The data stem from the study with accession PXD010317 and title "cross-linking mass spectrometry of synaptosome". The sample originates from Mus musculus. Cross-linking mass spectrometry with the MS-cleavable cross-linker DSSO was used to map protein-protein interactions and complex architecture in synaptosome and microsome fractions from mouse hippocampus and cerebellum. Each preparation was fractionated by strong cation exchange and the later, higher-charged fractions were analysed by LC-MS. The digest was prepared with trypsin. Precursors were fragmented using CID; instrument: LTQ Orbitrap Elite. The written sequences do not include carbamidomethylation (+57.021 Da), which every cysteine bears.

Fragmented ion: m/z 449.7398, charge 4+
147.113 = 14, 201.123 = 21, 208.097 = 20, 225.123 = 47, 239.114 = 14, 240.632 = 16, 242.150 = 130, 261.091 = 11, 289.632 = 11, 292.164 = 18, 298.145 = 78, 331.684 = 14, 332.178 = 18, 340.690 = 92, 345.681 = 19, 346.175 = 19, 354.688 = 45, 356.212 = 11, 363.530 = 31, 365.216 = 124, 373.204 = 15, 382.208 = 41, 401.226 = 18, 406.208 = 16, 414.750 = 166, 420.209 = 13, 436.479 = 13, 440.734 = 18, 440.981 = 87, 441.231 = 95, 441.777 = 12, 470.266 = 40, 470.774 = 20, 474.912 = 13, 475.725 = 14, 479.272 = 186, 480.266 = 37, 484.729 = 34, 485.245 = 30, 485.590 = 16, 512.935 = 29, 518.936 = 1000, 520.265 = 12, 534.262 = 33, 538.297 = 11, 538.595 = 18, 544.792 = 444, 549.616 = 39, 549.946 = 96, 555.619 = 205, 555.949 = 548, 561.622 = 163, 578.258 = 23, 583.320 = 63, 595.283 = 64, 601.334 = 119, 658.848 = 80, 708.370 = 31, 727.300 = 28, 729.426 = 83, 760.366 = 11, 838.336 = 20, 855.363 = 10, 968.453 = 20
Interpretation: LQTHDIMEVPTRLDK - firm
Elemental formula: C77H130N22O25S
Theoretical neutral mass: 1794.9298 Da
Precursor error: +0.2 ppm
Explained intensity: 66%
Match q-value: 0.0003
Source protein: WASH complex subunit 5 (Washc5, Q8C2E7)
Location: 644-658
Protein's organism: Mus musculus
Explained peaks: 147.113 y1 | 225.123 b2-17 | 239.114 int(TH) | 240.632 b4^2+ | 242.150 b2 | 261.091 int(ME) | 289.632 b5-17^2+ | 298.145 b5^2+ | 345.681 b6-18^2+ | 346.175 b6-17^2+ | 354.688 b6^2+ | 356.212 y6-18^2+ | 363.530 y9^3+ | 365.216 y6^2+ | 401.226 y10^3+ | 414.750 y7^2+ | 420.209 b7^2+ | 470.266 y8-18^2+ | 475.725 b8-18^2+ | 479.272 y8^2+ | 484.729 b8^2+ | 518.936 y13^3+ | 534.262 b9^2+ | 544.792 y9^2+ | 561.622 y14^3+ | 578.258 b5-17 | 583.320 int(PTRLD) | 595.283 b5 | 601.334 y10^2+ | 658.848 y11^2+ | 708.370 b6 | 729.426 y6 | 968.453 b8